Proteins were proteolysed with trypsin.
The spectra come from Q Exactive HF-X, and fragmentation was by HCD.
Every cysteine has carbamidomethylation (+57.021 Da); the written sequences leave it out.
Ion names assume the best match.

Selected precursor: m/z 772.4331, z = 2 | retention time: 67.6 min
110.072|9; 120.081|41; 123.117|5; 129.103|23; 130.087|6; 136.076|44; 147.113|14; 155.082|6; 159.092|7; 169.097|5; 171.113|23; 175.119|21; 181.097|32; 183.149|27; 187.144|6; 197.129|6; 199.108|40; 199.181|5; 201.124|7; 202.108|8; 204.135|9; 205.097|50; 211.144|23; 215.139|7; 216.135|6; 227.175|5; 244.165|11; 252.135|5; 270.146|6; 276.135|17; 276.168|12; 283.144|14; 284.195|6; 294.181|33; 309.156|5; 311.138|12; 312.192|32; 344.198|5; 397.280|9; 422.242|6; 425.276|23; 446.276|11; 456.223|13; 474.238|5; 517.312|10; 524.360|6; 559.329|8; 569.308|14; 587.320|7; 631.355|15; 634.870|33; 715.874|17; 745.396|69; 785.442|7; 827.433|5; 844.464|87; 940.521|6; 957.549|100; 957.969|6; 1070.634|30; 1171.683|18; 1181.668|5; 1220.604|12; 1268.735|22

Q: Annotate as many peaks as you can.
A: 175.119 [y1+], 276.168 [y2+], 446.276 [y4+], 517.312 [y5+], 631.355 [y6+], 745.396 [y7+], 844.464 [y8+], 957.549 [y9+], 1070.634 [y10+], 1171.683 [y11+], 1268.735 [y12+], 634.870 [y12++], 205.097 [b2+], 276.135 [b3+], 474.238 [b5+], 587.320 [b6+], 827.433 [y8-NH3+], 940.521 [y9-NH3+], 456.223 [b5-H2O+], 569.308 [b6-H2O+], 559.329 [a6+], 169.097 [int(AP)], 171.113 [int(GI)], 181.097 [int(PT-H2O)], 187.144 [int(TI-CO)], 197.129 [int(TI-H2O)], 199.108 [int(PT)], 199.181 [int(IL-CO)], 215.139 [int(TI)], 227.175 [int(IL)], 252.135 [int(APT-H2O)], 270.146 [int(APT)], 294.181 [int(PTI-H2O)], 312.192 [int(PTI)], 425.276 [int(PTIL)], 120.081 [immonium F]

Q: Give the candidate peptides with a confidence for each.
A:
#1 FGAPTILVNNAGITR	secure, 99%

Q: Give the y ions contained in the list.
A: y1, y2, y4, y5, y6, y7, y8, y9, y10, y11 and y12.

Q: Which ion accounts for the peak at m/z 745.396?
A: The peak at m/z 745.396 belongs to y7+, i.e. the last 7 residues (NNAGITR), charge 1+.

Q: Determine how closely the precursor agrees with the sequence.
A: Theoretical m/z 772.4332; mass error -0.1 ppm.